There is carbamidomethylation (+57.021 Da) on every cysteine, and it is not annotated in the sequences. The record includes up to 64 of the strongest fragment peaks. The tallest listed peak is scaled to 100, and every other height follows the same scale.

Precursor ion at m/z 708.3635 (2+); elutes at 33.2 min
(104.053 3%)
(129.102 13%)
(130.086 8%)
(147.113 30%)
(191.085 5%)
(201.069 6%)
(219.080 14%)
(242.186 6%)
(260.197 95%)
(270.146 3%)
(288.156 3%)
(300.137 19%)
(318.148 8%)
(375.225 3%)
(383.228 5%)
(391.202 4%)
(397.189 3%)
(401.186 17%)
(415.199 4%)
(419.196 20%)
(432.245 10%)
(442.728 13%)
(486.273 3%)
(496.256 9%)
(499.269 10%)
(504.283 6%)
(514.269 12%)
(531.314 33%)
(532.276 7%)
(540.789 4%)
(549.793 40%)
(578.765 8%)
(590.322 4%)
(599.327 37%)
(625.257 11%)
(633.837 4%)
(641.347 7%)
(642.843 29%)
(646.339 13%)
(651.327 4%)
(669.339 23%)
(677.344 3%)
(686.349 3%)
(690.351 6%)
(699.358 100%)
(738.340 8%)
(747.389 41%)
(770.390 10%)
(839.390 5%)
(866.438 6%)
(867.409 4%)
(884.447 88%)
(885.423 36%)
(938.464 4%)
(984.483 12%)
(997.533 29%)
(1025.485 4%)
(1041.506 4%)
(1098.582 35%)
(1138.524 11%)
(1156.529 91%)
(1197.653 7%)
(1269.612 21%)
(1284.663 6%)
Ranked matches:
#1 MSVTLHTDVGDIK (confident)
Explained intensity: 90%; Backbone bonds with an ion: 12 of 12; Precursor neutral mass: 1414.712 Da; Order taken from the database: none
Peak identities:
(104.053 3%) (imm(M))
(129.102 13%) (y1-H2O)
(130.086 8%) (y1-NH3)
(147.113 30%) (y1)
(191.085 5%) (a2)
(201.069 6%) (b2-H2O)
(219.080 14%) (b2)
(242.186 6%) (y2-H2O)
(260.197 95%) (y2)
(270.146 3%) (SVT-H2O internal)
(288.156 3%) (SVT internal)
(300.137 19%) (b3-H2O)
(318.148 8%) (b3)
(375.225 3%) (y3)
(383.228 5%) (unknown)
(391.202 4%) (a4)
(397.189 3%) (unknown)
(401.186 17%) (b4-H2O)
(415.199 4%) (unknown)
(419.196 20%) (b4)
(432.245 10%) (y4)
(442.728 13%) (y8²⁺)
(486.273 3%) (unknown)
(496.256 9%) (unknown)
(499.269 10%) (y9²⁺)
(504.283 6%) (a5)
(514.269 12%) (b5-H2O)
(531.314 33%) (y5)
(532.276 7%) (b5)
(540.789 4%) (y10-H2O²⁺)
(549.793 40%) (y10²⁺)
(578.765 8%) (b11²⁺)
(590.322 4%) (y11-H2O²⁺)
(599.327 37%) (y11²⁺)
(625.257 11%) (unknown)
(633.837 4%) (y12-H2O²⁺)
(641.347 7%) (a6)
(642.843 29%) (y12²⁺)
(646.339 13%) (y6)
(651.327 4%) (b6-H2O)
(669.339 23%) (b6)
(677.344 3%) (unknown)
(686.349 3%) (unknown)
(690.351 6%) (unknown)
(699.358 100%) (parent-H2O²⁺)
(738.340 8%) (unknown)
(747.389 41%) (y7)
(770.390 10%) (b7)
(839.390 5%) (unknown)
(866.438 6%) (y8-H2O)
(867.409 4%) (b8-H2O)
(884.447 88%) (y8)
(885.423 36%) (unknown)
(938.464 4%) (unknown)
(984.483 12%) (b9)
(997.533 29%) (y9)
(1025.485 4%) (unknown)
(1041.506 4%) (b10)
(1098.582 35%) (y10)
(1138.524 11%) (b11-H2O)
(1156.529 91%) (b11)
(1197.653 7%) (y11)
(1269.612 21%) (b12)
(1284.663 6%) (unknown)

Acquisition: Conditions of this sample: run type: standard. Peptide fragmentation: HCD. Origin: chemical peptide synthesis.